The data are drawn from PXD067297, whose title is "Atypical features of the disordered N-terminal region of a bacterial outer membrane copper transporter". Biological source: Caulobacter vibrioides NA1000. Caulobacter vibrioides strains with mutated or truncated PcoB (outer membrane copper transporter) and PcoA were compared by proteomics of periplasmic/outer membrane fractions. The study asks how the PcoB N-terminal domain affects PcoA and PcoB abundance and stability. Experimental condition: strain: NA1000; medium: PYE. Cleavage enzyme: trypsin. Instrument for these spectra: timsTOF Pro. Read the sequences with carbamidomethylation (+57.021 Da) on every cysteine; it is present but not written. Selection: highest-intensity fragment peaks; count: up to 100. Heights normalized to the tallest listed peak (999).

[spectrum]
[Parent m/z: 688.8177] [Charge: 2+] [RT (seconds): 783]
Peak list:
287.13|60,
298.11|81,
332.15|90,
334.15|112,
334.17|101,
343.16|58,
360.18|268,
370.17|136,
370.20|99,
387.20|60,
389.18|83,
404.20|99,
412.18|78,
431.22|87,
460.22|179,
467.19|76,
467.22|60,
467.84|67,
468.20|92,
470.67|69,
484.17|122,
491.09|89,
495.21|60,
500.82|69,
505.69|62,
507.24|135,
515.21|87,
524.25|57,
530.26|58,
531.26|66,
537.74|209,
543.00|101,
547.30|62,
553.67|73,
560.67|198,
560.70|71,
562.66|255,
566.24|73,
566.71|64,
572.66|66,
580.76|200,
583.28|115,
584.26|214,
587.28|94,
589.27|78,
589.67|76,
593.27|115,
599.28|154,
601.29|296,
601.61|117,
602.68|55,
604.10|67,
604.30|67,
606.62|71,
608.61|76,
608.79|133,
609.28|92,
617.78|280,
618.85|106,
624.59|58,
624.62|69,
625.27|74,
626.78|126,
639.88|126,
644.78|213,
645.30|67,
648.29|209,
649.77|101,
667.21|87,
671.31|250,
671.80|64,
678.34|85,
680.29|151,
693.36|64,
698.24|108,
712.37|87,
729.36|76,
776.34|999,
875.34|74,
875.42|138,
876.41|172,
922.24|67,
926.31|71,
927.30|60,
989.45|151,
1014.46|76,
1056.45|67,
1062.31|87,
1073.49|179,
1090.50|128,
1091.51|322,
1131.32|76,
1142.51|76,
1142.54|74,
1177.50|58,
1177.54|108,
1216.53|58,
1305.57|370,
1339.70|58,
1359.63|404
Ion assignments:
* 648.29 = y5
* 776.34 = y6 +Q
* 875.42 = y7 +V
* 989.45 = y8 +N
* 1090.50 = y9 +T
* 1177.54 = y10 +S
* 589.27 = y10²⁺
* 617.78 = y11²⁺ +G
* 1305.57 = y12 +A
* 287.13 = b4
* 601.29 = b7 +TNV
* 729.36 = b8 +Q
* 1073.49 = y9-NH3
* 580.76 = y10-NH3²⁺
* 1216.53 = y11-H2O
* 608.79 = y11-H2O²⁺
* 609.28 = y11-NH3²⁺
* 644.78 = y12-NH3²⁺
* 370.17 = b5-H2O
* 583.28 = b7-H2O
* 584.26 = b7-NH3
* 680.29 = parent-NH3²⁺
* 343.16 = internal VQD
Sequence: AAGSTNVQDEEQK (confidence 99%)
Formula: C54H89N17O25; Mass error: -0.5 ppm; Matched intensity: 36%; Species: Caulobacter vibrioides; Order not fixed by the main ion series: D9-K13